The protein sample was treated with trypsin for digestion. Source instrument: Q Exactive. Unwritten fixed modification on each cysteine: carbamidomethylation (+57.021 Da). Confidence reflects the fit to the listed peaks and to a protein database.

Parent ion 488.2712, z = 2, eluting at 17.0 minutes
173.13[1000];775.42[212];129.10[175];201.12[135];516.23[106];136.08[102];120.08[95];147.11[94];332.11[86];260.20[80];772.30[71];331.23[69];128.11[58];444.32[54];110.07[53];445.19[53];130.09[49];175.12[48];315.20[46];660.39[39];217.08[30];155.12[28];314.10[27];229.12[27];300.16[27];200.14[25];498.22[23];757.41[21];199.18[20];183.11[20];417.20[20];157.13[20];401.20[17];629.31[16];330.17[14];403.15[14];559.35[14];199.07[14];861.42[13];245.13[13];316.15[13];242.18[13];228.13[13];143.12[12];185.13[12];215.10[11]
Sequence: TVDTDLALK - confident, 99%
Modifications: none
Monoisotopic mass: 974.5284 Da
Ions assigned:
m/z 147.11: y_1
m/z 260.20: y_2
m/z 331.23: y_3
m/z 444.32: y_4
m/z 559.35: y_5
m/z 660.39: y_6
m/z 775.42: y_7
m/z 201.12: b_2
m/z 316.15: b_3
m/z 417.20: b_4
m/z 129.10: y_1-H2O
m/z 130.09: y_1-NH3
m/z 242.18: y_2-H2O
m/z 757.41: y_7-H2O
m/z 183.11: b_2-H2O
m/z 173.13: a_2
m/z 157.13: internal-LA-CO
m/z 185.13: internal-LA
m/z 199.07: internal-DT-H2O
m/z 215.10: internal-VD
m/z 217.08: internal-DT
m/z 229.12: internal-DL
m/z 300.16: internal-DLA
m/z 314.10: internal-DTD-H2O
m/z 330.17: internal-TDL
m/z 332.11: internal-DTD
m/z 401.20: internal-TDLA
m/z 445.19: internal-DTDL